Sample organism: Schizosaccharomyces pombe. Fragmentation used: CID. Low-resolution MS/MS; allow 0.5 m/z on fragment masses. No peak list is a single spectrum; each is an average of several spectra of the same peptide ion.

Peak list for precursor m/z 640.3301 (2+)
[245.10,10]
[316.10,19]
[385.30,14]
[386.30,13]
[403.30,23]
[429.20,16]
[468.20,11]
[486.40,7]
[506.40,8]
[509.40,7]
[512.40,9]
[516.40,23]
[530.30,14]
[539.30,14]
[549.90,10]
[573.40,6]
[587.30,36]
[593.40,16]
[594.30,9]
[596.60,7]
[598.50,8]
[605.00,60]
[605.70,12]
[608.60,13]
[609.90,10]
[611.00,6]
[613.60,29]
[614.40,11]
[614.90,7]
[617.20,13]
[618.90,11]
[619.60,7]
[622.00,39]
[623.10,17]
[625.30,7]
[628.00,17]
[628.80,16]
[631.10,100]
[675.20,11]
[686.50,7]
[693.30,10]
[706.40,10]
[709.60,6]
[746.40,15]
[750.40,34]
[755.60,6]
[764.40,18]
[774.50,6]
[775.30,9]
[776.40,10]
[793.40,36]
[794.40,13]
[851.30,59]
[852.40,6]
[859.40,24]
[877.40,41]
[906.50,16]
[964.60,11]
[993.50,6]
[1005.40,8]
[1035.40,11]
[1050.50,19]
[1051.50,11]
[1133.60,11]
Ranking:
1) DEALTYALQQK (confidence 99%)
Mods: none
Monoisotopic mass: 1278.6456 Da
Bonds covered: 9 of 10
From protein: COPII coat assembly protein sec16 (sec16, O14029)
Species: Schizosaccharomyces pombe
Stretches of unproven order: D1-E2
Peak labels:
* 245.10 = b2
* 316.10 = b3
* 385.30 = y3-H2O
* 403.30 = y3
* 429.20 = b4
* 509.40 = y9-H2O²⁺
* 516.40 = y4
* 530.30 = b5
* 587.30 = y5
* 631.10 = prec-H2O²⁺
* 675.20 = b6-H2O
* 693.30 = b6
* 746.40 = b7-H2O
* 750.40 = y6
* 764.40 = b7
* 851.30 = y7
* 852.40 = y7 13C
* 859.40 = b8-H2O
* 877.40 = b8
* 964.60 = y8
* 1005.40 = b9
* 1035.40 = y9
* 1133.60 = b10